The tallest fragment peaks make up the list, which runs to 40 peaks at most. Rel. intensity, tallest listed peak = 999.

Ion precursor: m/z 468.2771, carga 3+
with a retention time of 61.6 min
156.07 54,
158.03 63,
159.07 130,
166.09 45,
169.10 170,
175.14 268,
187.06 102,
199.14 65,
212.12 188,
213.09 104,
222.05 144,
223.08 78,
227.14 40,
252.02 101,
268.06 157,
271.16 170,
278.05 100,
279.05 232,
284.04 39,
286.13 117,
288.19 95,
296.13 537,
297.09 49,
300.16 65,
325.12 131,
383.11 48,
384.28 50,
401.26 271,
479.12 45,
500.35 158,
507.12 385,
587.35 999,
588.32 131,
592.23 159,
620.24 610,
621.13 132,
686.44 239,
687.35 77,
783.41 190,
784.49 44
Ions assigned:
y1	175.14
y2	288.19
y3	401.26
y4	500.35
y5	587.35
y6	686.44
y7	783.41
b1	159.07
b2	296.13
b4	507.12
b5	620.24
y1-NH3	158.03
y2-NH3	271.16
y3-NH3	384.28
b2-H2O	278.05
a2	268.06
y5 isotope	588.32
b5 isotope	621.13
y6 isotope	687.35
y7 isotope	784.49
Possible identities:
  (+57.02)-THPNLPVSVILR, tentative
  TH(+57.02)PNLPVSVILR, doubtful
The peaks do not settle the modification site.
Precursor neutral mass: 1401.809 Da

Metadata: The enzyme used for digestion was trypsin. The method of fragmentation was HCD. Fragment tolerance: 0.5 m/z.